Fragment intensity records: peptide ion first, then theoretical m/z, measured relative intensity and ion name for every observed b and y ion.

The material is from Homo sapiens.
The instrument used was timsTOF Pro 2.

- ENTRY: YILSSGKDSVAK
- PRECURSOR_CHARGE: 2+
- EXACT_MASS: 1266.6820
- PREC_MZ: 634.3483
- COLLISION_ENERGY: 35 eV
277.155;60 b2,
390.239;62 b3,
404.250;33 y4,
519.277;46 y5,
704.394;36 y7,
791.426;68 y8,
878.458;79 y9,
991.542;100 y10,
1050.547;35 b10,
1121.584;75 b11
//

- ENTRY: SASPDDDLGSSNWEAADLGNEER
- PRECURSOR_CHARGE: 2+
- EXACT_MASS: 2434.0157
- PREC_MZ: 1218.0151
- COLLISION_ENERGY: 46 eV
304.162;94 y2,
547.247;52 y4,
573.215;100 b6,
604.269;56 y5,
688.242;19 b7,
717.353;44 y6,
801.326;25 b8,
832.380;79 y7,
858.348;48 b9,
903.417;23 y8,
945.380;21 b10,
974.454;50 y9,
1032.412;48 b11,
1103.496;23 y10,
1146.455;81 b12,
1332.534;44 b13,
1403.619;98 y12,
1461.576;67 b14,
1490.651;21 y13,
1603.651;21 b16,
1634.704;27 y15
//

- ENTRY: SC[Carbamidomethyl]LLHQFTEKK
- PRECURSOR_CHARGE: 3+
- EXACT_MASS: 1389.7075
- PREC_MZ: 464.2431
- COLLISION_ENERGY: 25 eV
248.070;62 b2,
361.154;43 b3,
370.181;26 b6²⁺,
459.246;56 y7²⁺,
505.298;28 y4,
515.788;56 y8²⁺,
572.330;100 y9²⁺,
611.297;30 b5,
652.345;43 y10²⁺,
652.366;24 y5,
780.425;31 y6,
917.484;15 y7
//

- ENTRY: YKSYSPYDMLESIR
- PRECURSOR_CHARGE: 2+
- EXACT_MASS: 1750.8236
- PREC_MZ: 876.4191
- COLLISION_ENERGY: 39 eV
292.166;100 b2,
375.235;34 y3,
379.198;57 b3,
504.278;100 y4,
542.261;41 b4,
617.362;32 y5,
629.293;36 b5,
863.429;31 y7,
1004.436;39 b8,
1123.545;50 y9,
1135.476;15 b9,
1210.577;84 y10,
1373.641;72 y11,
1460.673;16 y12
//

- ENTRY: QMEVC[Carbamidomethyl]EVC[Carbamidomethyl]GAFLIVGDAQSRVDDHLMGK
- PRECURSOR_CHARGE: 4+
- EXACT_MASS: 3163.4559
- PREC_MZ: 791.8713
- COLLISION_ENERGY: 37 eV
335.175;49 y3,
448.259;97 y4,
585.318;41 y5,
700.345;38 y6,
764.862;100 y14²⁺,
927.481;43 y17²⁺,
1145.059;79 y21²⁺,
1157.573;18 y10
//

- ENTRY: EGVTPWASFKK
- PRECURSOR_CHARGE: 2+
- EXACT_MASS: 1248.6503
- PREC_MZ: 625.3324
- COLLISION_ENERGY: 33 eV
275.208;43 y2,
286.140;34 b3,
387.187;45 b4,
422.276;17 y3,
484.240;7 b5,
509.308;62 y4,
580.345;42 y5,
741.357;32 b7,
766.425;17 y6,
863.477;100 y7,
964.525;30 y8,
975.457;14 b9
//

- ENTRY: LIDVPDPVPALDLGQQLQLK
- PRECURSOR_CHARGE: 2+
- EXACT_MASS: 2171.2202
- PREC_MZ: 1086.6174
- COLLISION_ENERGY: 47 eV
342.202;100 b3,
441.271;79 b4,
629.398;37 y5,
653.350;93 b6,
750.403;19 b7,
814.478;37 y7,
849.472;79 b8,
946.524;37 b9,
1042.589;49 y9,
1155.673;88 y10,
1226.710;74 y11,
1323.763;49 y12,
1422.832;42 y13,
1519.884;18 y14
//

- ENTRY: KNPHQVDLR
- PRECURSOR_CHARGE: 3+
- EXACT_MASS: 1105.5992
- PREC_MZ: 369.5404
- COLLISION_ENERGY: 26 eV
243.145;45 b2,
288.203;86 y2,
403.230;100 y3,
410.209;94 b7²⁺,
477.257;82 b4,
502.298;57 y4,
630.357;25 y5
//

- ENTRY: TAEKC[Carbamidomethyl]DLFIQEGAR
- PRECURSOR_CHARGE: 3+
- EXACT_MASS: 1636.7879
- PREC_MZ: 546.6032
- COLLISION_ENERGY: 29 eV
302.135;43 b3,
303.178;8 y3,
353.147;74 b6²⁺,
409.689;54 b7²⁺,
432.220;48 y4,
560.279;100 y5,
603.795;38 b10²⁺,
668.838;8 y11²⁺,
673.363;85 y6,
705.287;9 b6,
818.371;10 b7,
820.431;19 y7,
965.440;8 b8,
1078.524;10 b9
//

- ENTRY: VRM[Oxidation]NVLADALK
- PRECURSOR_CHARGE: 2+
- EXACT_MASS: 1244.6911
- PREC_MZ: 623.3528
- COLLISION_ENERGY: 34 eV
331.234;100 y3,
517.298;36 y5,
616.324;34 b5,
630.382;33 y6,
915.472;39 b8,
986.509;53 b9,
990.529;61 y9,
1099.593;44 b10
//

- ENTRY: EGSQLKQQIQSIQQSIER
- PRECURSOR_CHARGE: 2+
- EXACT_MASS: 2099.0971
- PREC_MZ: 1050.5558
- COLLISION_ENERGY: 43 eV
515.246;89 b5,
632.336;46 y5,
643.341;80 b6,
771.400;100 b7,
873.479;20 y7,
899.458;19 b8,
960.511;67 y8,
1012.542;78 b9,
1088.569;30 y9,
1340.717;72 b12,
1457.771;41 y12
//

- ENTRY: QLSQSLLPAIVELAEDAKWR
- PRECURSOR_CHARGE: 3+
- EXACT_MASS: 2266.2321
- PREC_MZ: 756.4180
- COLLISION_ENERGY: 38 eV
242.150;37 b2,
329.182;41 b3,
338.182;15 y5²⁺,
361.198;76 y2,
402.704;38 y6²⁺,
438.222;71 y7²⁺,
494.764;74 y8²⁺,
544.273;32 b5,
559.285;72 y9²⁺,
560.330;32 y4,
608.820;40 y10²⁺,
657.357;34 b6,
665.362;15 y11²⁺,
675.357;41 y5,
700.880;22 y12²⁺,
749.407;71 y13²⁺,
770.441;57 b7,
804.400;65 y6,
805.949;34 y14²⁺,
862.491;40 y15²⁺,
867.493;66 b8,
875.437;71 y7,
938.531;56 b9,
988.521;69 y8,
1013.552;100 y18²⁺,
1051.615;32 b10,
1117.564;69 y9,
1216.632;38 y10,
1329.716;32 y11,
1400.753;71 y12,
1497.806;53 y13
//

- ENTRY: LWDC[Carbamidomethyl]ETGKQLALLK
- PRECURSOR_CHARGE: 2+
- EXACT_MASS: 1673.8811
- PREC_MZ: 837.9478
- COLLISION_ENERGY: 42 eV
147.113;98 y1,
260.197;42 y2,
300.171;100 b2,
373.281;72 y3,
415.198;40 b3,
444.318;97 y4,
557.402;18 y5,
575.228;90 b4,
685.461;52 y6,
704.271;68 b5,
813.556;67 y7,
870.577;70 y8,
971.625;65 y9,
990.435;20 b8,
1100.667;72 y10,
1118.494;62 b9,
1260.698;40 y11,
1302.615;18 b11,
1375.725;17 y12,
1415.699;17 b12,
1561.804;18 y13
//

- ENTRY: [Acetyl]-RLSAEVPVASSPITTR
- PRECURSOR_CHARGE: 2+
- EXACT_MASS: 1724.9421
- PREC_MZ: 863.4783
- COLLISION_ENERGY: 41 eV
399.235;100 b3,
470.272;53 b4,
599.315;29 b5,
795.436;80 b7,
894.504;37 b8,
1127.642;33 y11,
1256.684;49 y12,
1327.722;90 y13
//